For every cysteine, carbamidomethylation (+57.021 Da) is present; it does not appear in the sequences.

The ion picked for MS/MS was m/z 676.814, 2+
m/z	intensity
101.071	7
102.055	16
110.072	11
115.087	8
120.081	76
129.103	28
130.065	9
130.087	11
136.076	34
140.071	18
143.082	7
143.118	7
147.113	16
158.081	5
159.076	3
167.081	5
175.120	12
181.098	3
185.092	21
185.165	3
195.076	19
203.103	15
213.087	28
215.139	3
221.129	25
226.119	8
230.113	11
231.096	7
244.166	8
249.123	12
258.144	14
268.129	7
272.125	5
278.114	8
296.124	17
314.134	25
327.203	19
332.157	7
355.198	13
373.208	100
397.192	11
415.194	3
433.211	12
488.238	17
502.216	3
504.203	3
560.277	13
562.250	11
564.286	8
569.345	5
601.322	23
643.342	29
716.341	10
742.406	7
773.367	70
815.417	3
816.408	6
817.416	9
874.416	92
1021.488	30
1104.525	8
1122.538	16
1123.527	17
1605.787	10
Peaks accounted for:
ion	m/z
y(1)	147.113
y(5)	562.250
y(9)	1123.527
b(2)	230.113
y(1)-H2O	129.103
y(1)-NH3	130.087
b(2)-NH3	213.087
b(6)-H2O	773.367
Q immonium	101.071
E immonium	102.055
Y immonium	136.076
Assignment: TQRQNYDENGK (prob. 0.90)
Mods: none | Theoretical neutral mass: 1351.6117 Da | Share of listed intensity explained: 23% | Bond coverage: 3 of 10 | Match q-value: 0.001 | Precursor neutral mass: 1351.613 Da | Order not fixed by the main ion series: T1-Q2, R3-Y6, D7-G10

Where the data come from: Sample: Trypanosoma brucei. Digestion: trypsin. Instrument: Q Exactive. The software merged each recognised isotope cluster into one peak at charge 1.